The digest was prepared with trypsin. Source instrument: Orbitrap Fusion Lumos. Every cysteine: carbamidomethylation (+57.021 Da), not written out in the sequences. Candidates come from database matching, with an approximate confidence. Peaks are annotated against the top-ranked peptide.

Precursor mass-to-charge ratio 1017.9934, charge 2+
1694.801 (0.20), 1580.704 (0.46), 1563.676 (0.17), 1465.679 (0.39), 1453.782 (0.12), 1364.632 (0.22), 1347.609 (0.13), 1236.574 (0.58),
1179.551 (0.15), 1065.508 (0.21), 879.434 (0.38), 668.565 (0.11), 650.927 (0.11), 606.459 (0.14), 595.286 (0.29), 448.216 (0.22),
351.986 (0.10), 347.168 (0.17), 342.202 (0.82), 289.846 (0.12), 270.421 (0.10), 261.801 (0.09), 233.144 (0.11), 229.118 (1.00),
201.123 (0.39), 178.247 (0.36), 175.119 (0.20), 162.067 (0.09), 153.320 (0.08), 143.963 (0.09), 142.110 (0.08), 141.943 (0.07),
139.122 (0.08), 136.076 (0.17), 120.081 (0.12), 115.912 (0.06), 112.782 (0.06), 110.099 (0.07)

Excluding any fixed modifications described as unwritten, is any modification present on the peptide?
No reportable modification.

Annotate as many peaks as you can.
m/z 175.119: y_1
m/z 347.168: y_3
m/z 448.216: y_4
m/z 595.286: y_5
m/z 879.434: y_8
m/z 1065.508: y_9
m/z 1179.551: y_10
m/z 1236.574: y_11
m/z 1364.632: y_12
m/z 1465.679: y_13
m/z 1580.704: y_14
m/z 229.118: b_2
m/z 342.202: b_3
m/z 1347.609: y_12-NH3
m/z 1563.676: y_14-NH3
m/z 201.123: a_2
m/z 120.081: imm F

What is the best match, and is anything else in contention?
DLLIDTQGNWGNIFTGDR [99%]

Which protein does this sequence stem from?
DNA topoisomerase IV (CUC04_05105, A0A2G9IGE2), residues 148 to 165 (other genes whose proteins hold it: 13).